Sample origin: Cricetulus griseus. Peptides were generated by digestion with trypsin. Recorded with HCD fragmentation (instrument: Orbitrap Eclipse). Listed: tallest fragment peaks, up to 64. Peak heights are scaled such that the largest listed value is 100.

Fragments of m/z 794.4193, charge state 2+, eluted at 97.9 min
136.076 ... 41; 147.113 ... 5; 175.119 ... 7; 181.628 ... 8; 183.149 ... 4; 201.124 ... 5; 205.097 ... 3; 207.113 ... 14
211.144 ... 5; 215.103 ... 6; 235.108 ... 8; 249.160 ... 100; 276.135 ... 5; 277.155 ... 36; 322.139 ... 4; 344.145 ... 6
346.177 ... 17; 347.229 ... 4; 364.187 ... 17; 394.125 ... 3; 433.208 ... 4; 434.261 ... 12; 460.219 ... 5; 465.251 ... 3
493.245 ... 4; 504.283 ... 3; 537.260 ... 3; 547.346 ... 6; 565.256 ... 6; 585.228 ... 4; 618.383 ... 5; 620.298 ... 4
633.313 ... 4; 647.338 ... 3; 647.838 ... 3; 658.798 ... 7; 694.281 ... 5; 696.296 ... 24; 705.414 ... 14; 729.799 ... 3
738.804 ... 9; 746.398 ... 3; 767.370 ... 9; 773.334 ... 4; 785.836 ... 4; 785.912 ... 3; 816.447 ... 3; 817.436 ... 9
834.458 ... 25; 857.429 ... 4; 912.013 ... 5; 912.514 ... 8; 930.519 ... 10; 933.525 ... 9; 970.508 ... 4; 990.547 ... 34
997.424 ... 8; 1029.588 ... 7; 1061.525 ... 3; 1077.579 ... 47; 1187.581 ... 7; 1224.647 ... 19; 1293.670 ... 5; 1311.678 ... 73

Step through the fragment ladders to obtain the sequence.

Precursor at m/z 794.4193 and 2+, hence neutral mass 1586.824 Da.

Reading from the C-terminal end, the y series starts at water plus a proton (19.018):
y1 147.113: +128.095 = K
y3 347.229: +200.116 = a gap (could be L/I + S, or T + V, in either order)
y4 434.261: +87.032 = S
y5 547.346: +113.085 = L/I
y6 618.383: +71.037 = A
y7 705.414: +87.031 = S
y8 834.458: +129.044 = E
y9 933.525: +99.067 = V
y10 990.547: +57.022 = G
y11 1077.579: +87.032 = S
y12 1224.647: +147.068 = F
y13 1311.678: +87.031 = S
Intact peptide (MH+) less the final y ion: 276.15 = a gap (could be L/I + Y, in either order)

b series, read from the N-terminus, starting from a proton (1.007):
b2 277.155: +276.148 = a gap (could be L/I + Y, in either order)
b3 364.187: +87.032 = S

The steps fix [276.148]SFSGVESALS[200.116]K, where a mass stands for residues that they leave open. L is written for L/I.

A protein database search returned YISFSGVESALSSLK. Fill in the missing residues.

- YI: calculated 276.147, observed 276.148
- SL: calculated 200.116, observed 200.116
Whole peptide: calculated 1586.819 Da, measured 1586.824.

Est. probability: 99%
Peak assignments:
  147.113 y1
  347.229 y3
  434.261 y4
  547.346 y5
  618.383 y6
  705.414 y7
  834.458 y8
  933.525 y9
  990.547 y10
  1077.579 y11
  1224.647 y12
  1311.678 y13
  277.155 b2
  364.187 b3
  816.447 y8-H2O
  817.436 y8-NH3
  1293.670 y13-H2O
  647.338 y13-H2O++
  346.177 b3-H2O
  493.245 b4-H2O
  249.160 a2
  201.124 int IS
  207.113 int SF-CO
  235.108 int SF
  322.139 int SFS
  136.076 immonium Y
  647.838 y13-H2O++ iso1